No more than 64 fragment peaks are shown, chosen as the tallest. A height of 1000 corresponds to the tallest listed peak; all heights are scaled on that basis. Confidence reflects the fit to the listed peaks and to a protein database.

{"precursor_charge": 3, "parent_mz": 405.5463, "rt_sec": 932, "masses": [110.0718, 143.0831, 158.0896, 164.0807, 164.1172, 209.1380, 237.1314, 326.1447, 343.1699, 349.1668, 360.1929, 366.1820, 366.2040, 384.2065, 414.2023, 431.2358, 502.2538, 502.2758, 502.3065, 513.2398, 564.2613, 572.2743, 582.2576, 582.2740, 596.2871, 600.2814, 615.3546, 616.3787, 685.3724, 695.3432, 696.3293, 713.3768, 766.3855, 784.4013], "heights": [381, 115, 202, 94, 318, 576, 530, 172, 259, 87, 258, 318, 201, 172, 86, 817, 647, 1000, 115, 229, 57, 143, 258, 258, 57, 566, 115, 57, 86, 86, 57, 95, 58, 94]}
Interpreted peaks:
360.1929 y3 +NAR
431.2358 y4 +A
502.2758 y5 +A
615.3546 y6 +L
237.1314 b2 +HV
384.2065 b3 +F
513.2398 b4 +E
600.2814 b5 +S
784.4013 b7 +LA
158.0896 y1-NH3
343.1699 y3-NH3
414.2023 y4-NH3
685.3724 y7-NH3
582.2740 b5-H2O
695.3432 b6-H2O
766.3855 b7-H2O
209.1380 a2
143.0831 int(AA)
110.0718 H immonium
Interpretation: HVFESLAANAR, near certain
Modified residues: none
Error: -2.7 ppm
Observed mass: 1213.617 Da
Residues the ladder does not order: H1-V2, N9-R11

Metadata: Experimental condition: organism: Mycobacterium bovis BCG; medium: Sauton medium; extract: SDS-PAGE gel band, in-gel trypsin digest. The proteins underwent trypsin digestion. Spectrometer: TripleTOF 5600.